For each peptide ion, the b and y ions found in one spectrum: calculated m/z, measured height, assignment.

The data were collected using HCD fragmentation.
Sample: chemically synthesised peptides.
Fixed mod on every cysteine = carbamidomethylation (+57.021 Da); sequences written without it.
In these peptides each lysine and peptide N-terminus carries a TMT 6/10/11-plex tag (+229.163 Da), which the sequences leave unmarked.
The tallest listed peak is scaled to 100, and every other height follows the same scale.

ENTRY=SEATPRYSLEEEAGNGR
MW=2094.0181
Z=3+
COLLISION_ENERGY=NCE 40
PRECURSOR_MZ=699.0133
175.119 ... 99 [y1]
232.140 ... 31 [y2]
317.202 ... 21 [b1]
346.183 ... 10 [y3]
403.205 ... 21 [y4]
436.245 ... 18 [b6²⁺]
446.245 ... 45 [b2]
474.242 ... 57 [y5]
517.282 ... 49 [b3]
561.293 ... 6 [b8²⁺]
603.284 ... 27 [y6]
617.835 ... 15 [b9²⁺]
618.330 ... 100 [b4]
682.356 ... 38 [b10²⁺]
732.327 ... 41 [y7]
739.355 ... 13 [y13²⁺]
746.878 ... 35 [b11²⁺]
789.879 ... 8 [y14²⁺]
811.399 ... 50 [b12²⁺]
825.398 ... 23 [y15²⁺]
846.918 ... 8 [b13²⁺]
861.370 ... 48 [y8]
875.428 ... 17 [b14²⁺]
889.919 ... 9 [y16²⁺]
932.450 ... 17 [b15²⁺]
960.960 ... 15 [b16²⁺]
974.454 ... 29 [y9]
1061.486 ... 46 [y10]
1224.549 ... 37 [y11]

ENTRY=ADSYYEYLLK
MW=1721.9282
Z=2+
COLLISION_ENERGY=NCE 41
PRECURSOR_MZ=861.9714
301.207 ... 20 [b1]
376.276 ... 100 [y1]
416.234 ... 73 [b2]
489.360 ... 48 [y2]
503.266 ... 42 [b3]
602.444 ... 13 [y3]
666.330 ... 42 [b4]
829.393 ... 32 [b5]
894.550 ... 6 [y5]
958.436 ... 65 [b6]
1121.499 ... 25 [b7]
1234.583 ... 8 [b8]
1307.708 ... 2 [y8]
1347.667 ... 2 [b9]

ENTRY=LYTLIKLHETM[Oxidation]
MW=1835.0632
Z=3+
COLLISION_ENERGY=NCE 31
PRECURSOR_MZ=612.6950
166.053 ... 23 [y1]
267.101 ... 30 [y2]
343.254 ... 7 [b1]
396.144 ... 4 [y3]
502.276 ... 3 [y6²⁺]
506.318 ... 4 [b2]
533.202 ... 15 [y4]
595.899 ... 81 [b6²⁺]
607.365 ... 43 [b3]
646.286 ... 8 [y5]
652.441 ... 100 [b7²⁺]
720.449 ... 15 [b4]
720.971 ... 48 [b8²⁺]
785.492 ... 34 [b9²⁺]
833.533 ... 3 [b5]
836.016 ... 4 [b10²⁺]
1003.544 ... 4 [y6]